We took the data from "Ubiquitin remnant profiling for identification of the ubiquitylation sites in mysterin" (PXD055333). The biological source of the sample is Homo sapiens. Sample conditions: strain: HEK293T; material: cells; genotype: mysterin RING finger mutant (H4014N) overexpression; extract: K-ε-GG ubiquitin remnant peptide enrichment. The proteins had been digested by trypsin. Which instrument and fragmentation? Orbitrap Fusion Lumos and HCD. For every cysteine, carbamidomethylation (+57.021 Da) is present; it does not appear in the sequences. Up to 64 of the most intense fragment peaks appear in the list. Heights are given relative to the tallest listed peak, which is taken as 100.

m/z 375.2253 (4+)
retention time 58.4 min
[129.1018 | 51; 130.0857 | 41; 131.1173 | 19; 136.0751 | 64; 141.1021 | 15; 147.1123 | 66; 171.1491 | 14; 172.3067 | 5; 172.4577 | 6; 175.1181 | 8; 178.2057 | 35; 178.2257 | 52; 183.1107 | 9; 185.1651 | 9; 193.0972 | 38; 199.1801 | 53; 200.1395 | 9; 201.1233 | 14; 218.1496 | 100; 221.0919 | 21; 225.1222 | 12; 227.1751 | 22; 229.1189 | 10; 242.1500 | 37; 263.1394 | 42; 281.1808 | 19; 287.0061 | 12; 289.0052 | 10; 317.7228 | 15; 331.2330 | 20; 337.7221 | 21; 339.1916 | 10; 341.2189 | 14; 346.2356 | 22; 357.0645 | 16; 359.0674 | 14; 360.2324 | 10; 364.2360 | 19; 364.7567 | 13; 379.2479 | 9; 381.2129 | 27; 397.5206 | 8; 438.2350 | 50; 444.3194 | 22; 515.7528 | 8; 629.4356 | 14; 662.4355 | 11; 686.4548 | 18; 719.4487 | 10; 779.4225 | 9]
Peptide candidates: {"IIHK(gg)IIDLGYAK": 0.75, "LIHK(gg)IIDLGYAK": 0.20}
Mass alone cannot separate the I and L versions.
Measured neutral mass: 1496.872 Da
Annotation under the best match: 129.10 (y1-H2O) | 130.09 (y1-NH3) | 136.08 (imm Y) | 147.11 (y1) | 193.10 (internal GY-CO) | 199.18 (a2) | 200.14 (y2-H2O) | 201.12 (y2-NH3) | 218.15 (y2) | 221.09 (internal GY) | 227.18 (b2) | 229.12 (internal ID) | 360.23 (b5^2) | 364.24 (b3) | 381.21 (y3) | 438.24 (y4) | 719.45 (b5) | 779.42 (y7)